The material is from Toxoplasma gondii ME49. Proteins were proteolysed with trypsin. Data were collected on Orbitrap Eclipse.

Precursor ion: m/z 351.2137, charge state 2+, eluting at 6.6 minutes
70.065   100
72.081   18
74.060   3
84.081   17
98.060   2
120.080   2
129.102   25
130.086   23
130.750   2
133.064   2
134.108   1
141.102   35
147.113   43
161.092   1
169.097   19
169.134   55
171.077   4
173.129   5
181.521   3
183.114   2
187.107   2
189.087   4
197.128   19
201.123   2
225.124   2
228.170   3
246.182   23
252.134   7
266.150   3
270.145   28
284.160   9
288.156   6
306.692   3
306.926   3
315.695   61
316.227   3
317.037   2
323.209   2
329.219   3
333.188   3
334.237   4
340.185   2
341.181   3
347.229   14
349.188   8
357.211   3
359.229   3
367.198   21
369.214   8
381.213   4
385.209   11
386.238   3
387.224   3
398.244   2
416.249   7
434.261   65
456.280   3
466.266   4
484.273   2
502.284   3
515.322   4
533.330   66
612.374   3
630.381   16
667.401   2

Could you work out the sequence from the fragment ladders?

The precursor m/z of 351.2137 at charge 2+ translates to a neutral mass of 700.413 Da.

y series, read from the C-terminus, starting from water plus a proton (19.018):
y1 147.113: +128.095 = K
y2 246.182: +99.069 = V
y3 347.229: +101.047 = T
y4 434.261: +87.032 = S
y5 533.330: +99.069 = V
y6 630.381: +97.051 = P
Mass difference, last y ion to MH+: 71.04 = A

We match the spectrum to APVSTVK, calculated mass 700.412 Da.

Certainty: 99%
Fragment annotation: 70.065 (imm. P) | 72.081 (imm. V) | 74.060 (imm. T) | 84.081 (imm. K-NH3) | 129.102 (y1-H2O+) | 130.086 (y1-NH3+) | 141.102 (a2+) | 147.113 (y1+) | 161.092 (internal-ST-CO) | 169.097 (b2+) | 169.134 (internal-PV-CO) | 171.077 (internal-ST-H2O) | 173.129 (internal-TV-CO) | 183.114 (internal-TV-H2O) | 187.107 (internal-VS) | 189.087 (internal-ST) | 197.128 (internal-PV) | 201.123 (internal-TV) | 228.170 (y2-H2O+) | 246.182 (y2+) | 266.150 (internal-PVS-H2O) | 270.145 (internal-VST-H2O) | 284.160 (internal-PVS) | 288.156 (internal-VST) | 306.692 (y6-H2O++) | 315.695 (y6++) | 329.219 (y3-H2O+) | 347.229 (y3+) | 385.209 (internal-PVST) | 387.224 (internal-VSTV) | 416.249 (y4-H2O+) | 434.261 (y4+) | 484.273 (internal-PVSTV) | 515.322 (y5-H2O+) | 533.330 (y5+) | 612.374 (y6-H2O+) | 630.381 (y6+)